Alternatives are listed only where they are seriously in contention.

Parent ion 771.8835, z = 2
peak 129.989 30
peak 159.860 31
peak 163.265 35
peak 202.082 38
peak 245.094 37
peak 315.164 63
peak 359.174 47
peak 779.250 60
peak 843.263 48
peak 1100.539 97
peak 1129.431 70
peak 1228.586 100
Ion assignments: 202.08 (b2); 315.16 (b3); 1100.54 (y9); 1228.59 (y10)
Match: NSLQNLDNNQLNR
Estimated probability: 90%
Chemical formula: C61H103N23O24; Calculated monoisotopic mass: 1541.7546 Da; Error: -1.4 ppm; Explained intensity: 45%; Backbone bonds with an ion: 3 of 12; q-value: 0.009; Precursor neutral mass: 1541.752 Da

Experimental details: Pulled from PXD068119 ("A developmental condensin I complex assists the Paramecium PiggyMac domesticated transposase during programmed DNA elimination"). Organism: Paramecium tetraurelia. The enzyme used for digestion was trypsin. MS/MS acquired on timsTOF Pro 2.